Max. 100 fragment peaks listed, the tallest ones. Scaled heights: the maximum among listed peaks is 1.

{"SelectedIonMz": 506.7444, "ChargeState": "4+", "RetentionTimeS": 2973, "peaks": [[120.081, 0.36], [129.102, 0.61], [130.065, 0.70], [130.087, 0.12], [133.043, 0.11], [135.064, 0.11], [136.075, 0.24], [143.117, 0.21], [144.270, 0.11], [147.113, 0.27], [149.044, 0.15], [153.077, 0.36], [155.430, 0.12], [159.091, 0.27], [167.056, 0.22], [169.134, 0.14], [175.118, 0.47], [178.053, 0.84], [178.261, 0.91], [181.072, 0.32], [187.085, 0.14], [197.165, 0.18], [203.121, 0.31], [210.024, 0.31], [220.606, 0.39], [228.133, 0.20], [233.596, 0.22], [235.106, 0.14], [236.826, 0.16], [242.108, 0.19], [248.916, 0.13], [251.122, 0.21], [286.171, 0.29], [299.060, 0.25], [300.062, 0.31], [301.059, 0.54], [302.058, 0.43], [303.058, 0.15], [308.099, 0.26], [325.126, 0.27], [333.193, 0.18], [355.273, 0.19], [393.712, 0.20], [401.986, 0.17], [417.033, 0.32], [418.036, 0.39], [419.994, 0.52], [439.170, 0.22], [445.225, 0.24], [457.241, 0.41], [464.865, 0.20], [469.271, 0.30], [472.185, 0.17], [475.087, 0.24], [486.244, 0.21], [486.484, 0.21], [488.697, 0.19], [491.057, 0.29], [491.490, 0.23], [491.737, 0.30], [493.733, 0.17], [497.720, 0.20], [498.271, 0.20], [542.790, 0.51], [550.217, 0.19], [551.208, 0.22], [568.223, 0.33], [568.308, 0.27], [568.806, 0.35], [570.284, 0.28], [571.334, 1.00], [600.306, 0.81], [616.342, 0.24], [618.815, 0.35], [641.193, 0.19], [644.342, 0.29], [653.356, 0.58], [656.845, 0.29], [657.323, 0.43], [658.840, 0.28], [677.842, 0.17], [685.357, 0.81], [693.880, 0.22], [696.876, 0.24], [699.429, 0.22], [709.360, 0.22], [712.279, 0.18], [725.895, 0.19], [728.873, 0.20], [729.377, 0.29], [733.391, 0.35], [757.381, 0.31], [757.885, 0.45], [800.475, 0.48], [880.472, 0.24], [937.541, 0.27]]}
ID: (+43.01)-HGSWGSGLDM(+15.99)HTKPWIR
Confidence in the match: high, 85%
Mods: carbamylation on the N-terminus and oxidation on M10
Precursor mass error: +0.1 ppm
Bond coverage: 13 of 16
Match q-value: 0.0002
Species: Mus musculus
Measured neutral mass: 2022.948 Da
Order not fixed by the main ion series: G2-S3, P14-I16
Peak labels: {"153.077": "a1", "159.091": "imm W", "175.118": "y1", "181.072": "b1", "286.171": "y4++", "325.126": "b3", "457.241": "y11+++", "469.271": "y7++", "486.244": "y12+++", "542.790": "y8++", "550.217": "b5-H2O", "568.223": "b5", "571.334": "y4", "600.306": "y9++", "653.356": "y11-CH4SO++", "656.845": "y10++", "685.357": "y11++", "696.876": "y12-CH4SO++", "699.429": "y5", "712.279": "b7", "728.873": "y12++", "729.377": "y12++ 13C", "757.381": "y13++", "757.885": "y13++ 13C", "800.475": "y6", "937.541": "y7"}

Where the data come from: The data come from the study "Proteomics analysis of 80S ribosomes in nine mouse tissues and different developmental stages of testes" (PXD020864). Source species: Mus musculus. 80S monosomes isolated; proteins extracted in urea buffer, trypsin digested, desalted on tC18 Sep-Pak; nanoLC (Easy-nLC 1200, PepMap C18 trap and 25 cm analytical column) coupled to Orbitrap Fusion Lumos. Recorded for this sample: material: liver; time: adult; extract: 80S ribosome (monosome) proteins. The proteins had been digested by trypsin. How were the spectra acquired? On Orbitrap Fusion Lumos, using HCD.